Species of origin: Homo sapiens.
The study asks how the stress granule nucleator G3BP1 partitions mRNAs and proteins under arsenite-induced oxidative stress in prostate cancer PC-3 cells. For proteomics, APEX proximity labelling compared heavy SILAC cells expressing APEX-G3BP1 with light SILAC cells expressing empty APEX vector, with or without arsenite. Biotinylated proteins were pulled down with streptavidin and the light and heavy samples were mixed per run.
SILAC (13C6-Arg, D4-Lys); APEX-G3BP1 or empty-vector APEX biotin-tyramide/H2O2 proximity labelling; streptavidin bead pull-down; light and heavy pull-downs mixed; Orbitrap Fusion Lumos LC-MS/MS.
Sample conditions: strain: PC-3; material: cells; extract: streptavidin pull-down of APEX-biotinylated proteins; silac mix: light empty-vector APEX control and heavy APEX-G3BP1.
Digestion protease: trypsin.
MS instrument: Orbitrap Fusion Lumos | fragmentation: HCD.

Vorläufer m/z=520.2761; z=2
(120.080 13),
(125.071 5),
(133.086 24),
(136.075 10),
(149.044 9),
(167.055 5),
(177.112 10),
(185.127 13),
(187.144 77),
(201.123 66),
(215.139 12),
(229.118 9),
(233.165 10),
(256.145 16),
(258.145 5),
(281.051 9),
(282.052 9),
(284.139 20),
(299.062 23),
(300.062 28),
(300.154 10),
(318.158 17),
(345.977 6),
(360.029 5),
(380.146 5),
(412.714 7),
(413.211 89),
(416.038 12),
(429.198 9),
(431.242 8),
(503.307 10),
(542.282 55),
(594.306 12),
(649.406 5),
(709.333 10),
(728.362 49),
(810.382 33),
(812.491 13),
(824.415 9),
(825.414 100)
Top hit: TIPWLEDR[+10.0083] 0.99
Modifications: a heavy SILAC label on R8
Formula: C41[13C]6H72N8[15N]4O14
Error: +0.3 ppm
Share of listed intensity explained: 54%
Backbone bonds with an ion: 6 of 7
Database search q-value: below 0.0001
Taxon: Homo sapiens
Annotation:
m/z 185.127: y1+
m/z 187.144: a2+
m/z 215.139: b2+
m/z 256.145: internal PW-CO
m/z 284.139: internal PW
m/z 300.154: y2+
m/z 413.211: y6++
m/z 429.198: y3+
m/z 542.282: y4+
m/z 728.362: y5+
m/z 825.414: y6+